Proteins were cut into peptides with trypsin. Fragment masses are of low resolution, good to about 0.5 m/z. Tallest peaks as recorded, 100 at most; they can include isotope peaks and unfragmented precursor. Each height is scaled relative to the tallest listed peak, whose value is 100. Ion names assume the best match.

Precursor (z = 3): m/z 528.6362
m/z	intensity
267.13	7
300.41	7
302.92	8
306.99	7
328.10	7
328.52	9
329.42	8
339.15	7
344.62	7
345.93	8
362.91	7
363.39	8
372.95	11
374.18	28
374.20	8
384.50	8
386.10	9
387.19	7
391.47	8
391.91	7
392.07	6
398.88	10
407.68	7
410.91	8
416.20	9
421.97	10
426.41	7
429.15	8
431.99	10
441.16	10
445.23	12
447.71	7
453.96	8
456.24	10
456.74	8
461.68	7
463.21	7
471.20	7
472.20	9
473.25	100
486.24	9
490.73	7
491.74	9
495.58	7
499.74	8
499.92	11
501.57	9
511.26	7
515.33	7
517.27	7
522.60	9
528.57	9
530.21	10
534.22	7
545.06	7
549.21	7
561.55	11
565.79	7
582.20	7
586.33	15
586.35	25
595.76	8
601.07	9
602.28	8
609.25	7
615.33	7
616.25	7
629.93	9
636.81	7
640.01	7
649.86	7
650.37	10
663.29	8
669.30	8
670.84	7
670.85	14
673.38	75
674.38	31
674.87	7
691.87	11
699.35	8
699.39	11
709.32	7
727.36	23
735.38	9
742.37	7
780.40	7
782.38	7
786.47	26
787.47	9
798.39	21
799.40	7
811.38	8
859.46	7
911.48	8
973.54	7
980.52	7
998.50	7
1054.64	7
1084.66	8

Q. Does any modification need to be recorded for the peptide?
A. No modification to report.

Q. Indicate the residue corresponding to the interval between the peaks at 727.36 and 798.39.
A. The spacing of 71.03 matches alanine (A), whose residue mass is 71.04.

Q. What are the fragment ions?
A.
374.18  y3 +QAR
473.25  y4 +V
586.35  y5 +I
673.38  y6 +S
786.47  y7 +L
727.36  b6
798.39  b7 +A
911.48  b8 +L
998.50  b9 +S
499.92  b9^2+
709.32  b6-H2O
780.40  b7-H2O
980.52  b9-H2O
456.24  b8^2+ or y4-NH3
699.39  y13^2+ or a6
522.60  prec-H2O^3+
674.38  y6 M+1
787.47  y7 M+1
799.40  b7 M+1

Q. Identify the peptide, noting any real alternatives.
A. WTDKPVALSIVQAR, 99%

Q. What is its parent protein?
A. Photosystem I P700 chlorophyll a apoprotein A2 (psaB, P19431), residues 693 to 706.